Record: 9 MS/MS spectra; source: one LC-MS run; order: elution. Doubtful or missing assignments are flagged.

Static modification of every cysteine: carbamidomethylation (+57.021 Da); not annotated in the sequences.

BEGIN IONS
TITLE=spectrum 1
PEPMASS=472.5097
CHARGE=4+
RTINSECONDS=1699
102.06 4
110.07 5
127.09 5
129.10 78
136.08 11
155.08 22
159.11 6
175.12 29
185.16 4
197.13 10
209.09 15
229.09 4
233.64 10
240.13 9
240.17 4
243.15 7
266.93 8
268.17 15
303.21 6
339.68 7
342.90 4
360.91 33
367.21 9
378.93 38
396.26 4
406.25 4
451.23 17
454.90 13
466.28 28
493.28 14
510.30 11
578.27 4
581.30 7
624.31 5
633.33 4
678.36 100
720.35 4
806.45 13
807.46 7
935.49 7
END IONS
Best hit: NKPGILNNTEKPDYKR (99%)
Molecular formula: C82H135N25O26 | Precursor error: +4.6 ppm | Protein match: Putative K(+)-stimulated pyrophosphate-energized sodium pump (hppA, A0AA87NN75) | Order not shown by the fragments: N1-K2, P3-I5, L6-T9
Fragment ions:
* 102.06 = E immonium
* 127.09 = int PG-CO
* 136.08 = Y immonium
* 155.08 = int PG
* 175.12 = y1
* 229.09 = int NN
* 233.64 = y3^2+
* 243.15 = b2
* 268.17 = int PGI
* 303.21 = y2
* 339.68 = y5^2+
* 396.26 = int KPGI
* 466.28 = y3
* 493.28 = b5-NH3
* 510.30 = b5
* 581.30 = y4
* 624.31 = y10-NH3^2+
* 678.36 = y5
* 806.45 = y6
* 935.49 = y7

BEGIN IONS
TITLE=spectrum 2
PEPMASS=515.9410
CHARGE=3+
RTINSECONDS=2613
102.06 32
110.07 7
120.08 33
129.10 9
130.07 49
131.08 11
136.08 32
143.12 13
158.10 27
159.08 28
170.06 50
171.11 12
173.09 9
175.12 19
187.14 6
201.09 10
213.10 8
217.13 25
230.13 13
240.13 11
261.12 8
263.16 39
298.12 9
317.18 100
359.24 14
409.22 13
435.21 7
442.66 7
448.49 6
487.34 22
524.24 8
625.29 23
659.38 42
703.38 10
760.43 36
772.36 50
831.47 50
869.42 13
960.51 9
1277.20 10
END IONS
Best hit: WAGLSAEATGDALRK (90%)
Molecular formula: C67H108N20O22 | Precursor error: +4.2 ppm | Protein match: Cyclic nucleotide-binding domain-containing protein (HMPREF9195_00482, A0AA87NSR7) | Order not shown by the fragments: W1-A6, G10-D11, A12-K15
Fragment ions:
* 102.06 = E immonium
* 129.10 = y1-H2O
* 230.13 = a2
* 487.34 = y4
* 659.38 = y6
* 760.43 = y7
* 831.47 = y8
* 869.42 = b9-H2O
* 960.51 = y9
Likely also present: YPFTDAYR, 2+, precursor 516.75. Ions: y1 175.12, b2 261.12, y3 409.22, y4 524.24, y5 625.29, y6 772.36

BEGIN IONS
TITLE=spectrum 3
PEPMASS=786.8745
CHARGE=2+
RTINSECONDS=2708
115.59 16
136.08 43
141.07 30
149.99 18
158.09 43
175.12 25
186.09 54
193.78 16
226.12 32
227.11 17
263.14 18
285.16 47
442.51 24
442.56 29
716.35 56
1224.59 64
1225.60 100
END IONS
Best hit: NAVYYM[+15.9949]VPEDTVR (90%)
Molecular formula: C69H105N17O23S | Precursor error: +3.5 ppm | Protein match: Inner membrane protein CreD (HMPREF9195_00891, A0AA87NRF6) | Order not shown by the fragments: N1-A2, Y4-V7, P8-V12
Fragment ions:
* 136.08 = Y immonium
* 158.09 = a2
* 175.12 = y1
* 186.09 = b2
* 263.14 = int VY
* 285.16 = b3
* 716.35 = y6
* 1224.59 = y10-CH4SO

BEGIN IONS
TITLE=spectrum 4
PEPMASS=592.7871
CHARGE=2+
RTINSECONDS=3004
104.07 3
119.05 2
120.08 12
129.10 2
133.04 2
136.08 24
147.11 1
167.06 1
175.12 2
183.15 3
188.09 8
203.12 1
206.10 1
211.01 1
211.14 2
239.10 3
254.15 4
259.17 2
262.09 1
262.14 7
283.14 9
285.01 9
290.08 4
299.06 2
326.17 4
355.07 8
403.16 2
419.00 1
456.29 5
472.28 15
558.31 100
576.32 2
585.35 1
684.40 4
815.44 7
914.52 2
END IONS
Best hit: YFCELPIDK (90%)
Molecular formula: C55H81N11O16S | Precursor error: +1.1 ppm | Protein match: Uncharacterized protein (HMPREF9195_01478, A0AA87NQQ0) | Order not shown by the fragments: Y1-L5, P6-I7
Fragment ions:
* 120.08 = F immonium
* 129.10 = y1-H2O
* 133.04 = C(cam) immonium
* 136.08 = Y immonium
* 147.11 = y1
* 262.14 = y2
* 283.14 = a2
* 326.17 = int PID
* 403.16 = int CEL
* 472.28 = y4

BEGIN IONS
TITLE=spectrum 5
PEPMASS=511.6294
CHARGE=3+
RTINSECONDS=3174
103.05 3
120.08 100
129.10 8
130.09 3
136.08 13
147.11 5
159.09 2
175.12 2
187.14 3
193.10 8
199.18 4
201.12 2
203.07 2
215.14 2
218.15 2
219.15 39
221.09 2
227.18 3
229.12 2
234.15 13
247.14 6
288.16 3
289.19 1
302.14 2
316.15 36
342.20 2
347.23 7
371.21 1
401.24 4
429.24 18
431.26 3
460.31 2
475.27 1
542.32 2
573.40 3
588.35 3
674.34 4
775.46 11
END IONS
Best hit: LIKDIYIGAEELR (90%)
Molecular formula: C70H117N17O21 | Precursor error: +3.5 ppm | Protein match: Signal peptidase I (HMPREF9195_00107, A0AA87NSA9) | Order not shown by the fragments: K3-I7, G8-L12
Fragment ions:
* 136.08 = Y immonium
* 175.12 = y1
* 199.18 = a2
* 227.18 = b2
* 674.34 = y6
Likely also present: FVSDLLISK, 2+, precursor 511.30. Ions: y1 147.11, y2 234.15, b2 247.14, y3 347.23, y4 460.31, y5 573.40, y7 775.46

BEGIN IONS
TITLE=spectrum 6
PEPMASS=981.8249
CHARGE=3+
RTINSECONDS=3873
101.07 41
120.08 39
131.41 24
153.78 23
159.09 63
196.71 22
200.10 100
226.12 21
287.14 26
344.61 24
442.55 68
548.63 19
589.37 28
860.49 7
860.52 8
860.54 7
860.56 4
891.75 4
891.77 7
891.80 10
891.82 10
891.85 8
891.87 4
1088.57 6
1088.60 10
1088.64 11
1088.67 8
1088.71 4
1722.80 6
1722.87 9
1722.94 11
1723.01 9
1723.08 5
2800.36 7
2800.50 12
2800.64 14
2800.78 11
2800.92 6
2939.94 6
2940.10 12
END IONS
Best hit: AQTGQSFSYPQGDNNFIDLSALSNLKK (60%)
Fragment ions:
* 101.07 = Q immonium
* 120.08 = F immonium
* 200.10 = b2
* 287.14 = int QTG
* 589.37 = y5
* 860.52 = y8
* 1088.64 = y10

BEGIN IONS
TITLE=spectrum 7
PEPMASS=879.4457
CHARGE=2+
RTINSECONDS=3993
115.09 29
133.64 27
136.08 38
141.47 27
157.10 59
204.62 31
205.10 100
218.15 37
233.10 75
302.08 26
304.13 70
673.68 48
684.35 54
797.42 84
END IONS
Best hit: TMAAGLTDTVITAYMAK (90%)
Molecular formula: C76H128N18O25S2 | Precursor error: +1.7 ppm | Protein match: Uncharacterized protein (HMPREF9195_01318, A0AA87NPZ7) | Order not shown by the fragments: T1-M2, A4-V10, T12-M15, A16-K17
Fragment ions:
* 136.08 = Y immonium
* 205.10 = a2
* 218.15 = y2
* 233.10 = b2
* 304.13 = b3
* 684.35 = y6
* 797.42 = y7

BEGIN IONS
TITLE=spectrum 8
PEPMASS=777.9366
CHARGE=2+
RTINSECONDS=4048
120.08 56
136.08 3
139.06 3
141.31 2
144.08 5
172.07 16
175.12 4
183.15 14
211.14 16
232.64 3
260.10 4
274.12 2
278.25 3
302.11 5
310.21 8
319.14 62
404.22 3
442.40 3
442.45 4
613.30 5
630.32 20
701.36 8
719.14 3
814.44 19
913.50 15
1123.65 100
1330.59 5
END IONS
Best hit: NGFLPIVLAPEASAR (99%)
Molecular formula: C71H115N19O20 | Precursor error: +1.3 ppm | Protein match: Flagellar biosynthesis protein FlhA (flhA, A0AA87TEL3) | Order not shown by the fragments: N1-G2, P5-I6, P10-E11, A12-A14
Fragment ions:
* 120.08 = F immonium
* 144.08 = a2
* 172.07 = b2
* 175.12 = y1
* 183.15 = int LP-CO
* 211.14 = int LP
* 302.11 = b3-NH3
* 310.21 = int PIV
* 319.14 = b3
* 404.22 = y4
* 613.30 = y6-NH3
* 630.32 = y6
* 701.36 = y7
* 814.44 = y8
* 913.50 = y9
* 1123.65 = y11

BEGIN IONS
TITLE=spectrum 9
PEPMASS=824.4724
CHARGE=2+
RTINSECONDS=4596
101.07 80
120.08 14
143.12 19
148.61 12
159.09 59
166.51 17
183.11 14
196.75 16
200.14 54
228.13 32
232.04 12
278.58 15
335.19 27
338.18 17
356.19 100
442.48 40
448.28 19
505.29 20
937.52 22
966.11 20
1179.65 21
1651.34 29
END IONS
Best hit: NLQIIEGVLYGITSK (99%)
Molecular formula: C75H126N18O23 | Precursor error: +3.6 ppm | Protein match: Lipoprotein (HMPREF9195_01319, A0AA87NMA6) | Order not shown by the fragments: N1-L2, I5-E6, G7-Y10, T13-K15
Fragment ions:
* 101.07 = Q immonium
* 200.14 = a2
* 228.13 = b2
* 335.19 = y3
* 338.18 = b3-H2O
* 356.19 = b3
* 448.28 = y4
* 505.29 = y5
* 937.52 = y9
* 1179.65 = y11

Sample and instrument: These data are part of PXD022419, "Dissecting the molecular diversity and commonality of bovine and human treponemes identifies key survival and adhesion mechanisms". Sample conditions: material: cell pellet. Protease for the digest: trypsin. Recorded on Q Exactive.